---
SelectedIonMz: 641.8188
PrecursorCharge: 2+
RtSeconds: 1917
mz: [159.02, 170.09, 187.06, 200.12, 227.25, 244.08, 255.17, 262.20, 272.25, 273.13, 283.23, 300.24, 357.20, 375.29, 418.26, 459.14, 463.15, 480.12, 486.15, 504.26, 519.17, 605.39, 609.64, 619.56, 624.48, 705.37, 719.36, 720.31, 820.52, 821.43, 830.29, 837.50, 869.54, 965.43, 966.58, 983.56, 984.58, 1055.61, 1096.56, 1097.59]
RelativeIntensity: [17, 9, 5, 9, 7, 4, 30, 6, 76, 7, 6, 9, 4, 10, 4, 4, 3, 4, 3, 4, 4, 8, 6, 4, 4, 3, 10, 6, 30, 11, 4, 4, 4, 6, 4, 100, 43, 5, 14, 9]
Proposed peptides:
1. WLYTNTELDK (99%)
Elemental formula: C59H87N13O19
Mass error: -0.8 ppm
Matched intensity: 71%
Backbone bonds with an ion: 8 of 9
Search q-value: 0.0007
Neutral mass: 1281.623 Da
Peak identities: 262.20: y2+, 375.29: y3+, 504.26: y4+, 605.39: y5+, 719.36: y6+, 820.52: y7+, 983.56: y8+, 1096.56: y9+, 300.24: b2+, 463.15: b3+, 357.20: y3-H2O+, 965.43: y8-H2O+, 283.23: b2-NH3+, 272.25: a2+, 720.31: y6+ 13C, 821.43: y7+ 13C, 984.58: y8+ 13C, 1097.59: y9+ 13C

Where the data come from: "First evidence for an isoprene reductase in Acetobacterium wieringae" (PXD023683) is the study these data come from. Conditions of this sample: organism: enrichment culture (Acetobacterium wieringae and Comamonas sp.); material: cells; medium: H2/bicarbonate minimal medium; treatment: no isoprene; time: 10 days. Proteolytic enzyme: trypsin. Spectra were acquired by HCD fragmentation; the instrument was Orbitrap Fusion Lumos. Fragment masses are of low resolution, good to about 0.5 m/z.